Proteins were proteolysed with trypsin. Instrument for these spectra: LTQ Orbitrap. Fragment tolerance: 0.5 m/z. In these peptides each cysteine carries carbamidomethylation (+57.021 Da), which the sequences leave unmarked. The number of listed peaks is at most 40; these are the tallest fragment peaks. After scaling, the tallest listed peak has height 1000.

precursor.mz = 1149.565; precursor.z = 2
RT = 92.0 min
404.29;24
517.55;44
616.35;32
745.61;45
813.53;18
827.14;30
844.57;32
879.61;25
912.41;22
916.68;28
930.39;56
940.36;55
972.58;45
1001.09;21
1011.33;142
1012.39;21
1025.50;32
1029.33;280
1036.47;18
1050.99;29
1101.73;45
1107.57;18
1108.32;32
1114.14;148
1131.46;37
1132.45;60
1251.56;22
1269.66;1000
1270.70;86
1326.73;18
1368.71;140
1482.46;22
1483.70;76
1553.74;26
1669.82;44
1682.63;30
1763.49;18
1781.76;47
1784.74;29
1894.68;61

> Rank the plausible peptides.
{"LLASEDWDVPAEQVEVINDR": "99%"}

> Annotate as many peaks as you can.
1269.66 y11, 1029.33 b9, 1011.33 b9-H2O, 1368.71 y12, 1270.70 y11 M+1, 1483.70 y13, 930.39 b8, 1781.76 b16, 972.58 y8, 745.61 y6, 1101.73 y9, 1669.82 y14, 844.57 y7, 616.35 y5, 1682.63 b15, 1784.74 y15, 1553.74 b14, 404.29 y3, 912.41 b8-H2O, 1251.56 y11-H2O, 1012.39 b9-H2O M+1, 1001.09 y17^2, 1326.73 b12

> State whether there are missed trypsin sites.
Zero.

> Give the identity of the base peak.
m/z: 1269.66 | Ion: y11 | Description: the last 11 residues (PAEQVEVINDR), charge 1+

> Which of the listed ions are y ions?
y3, y5, y6, y7, y8, y9, y11, y12, y13, y14, y15 and y17.

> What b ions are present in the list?
b8, b9, b12, b14, b15 and b16.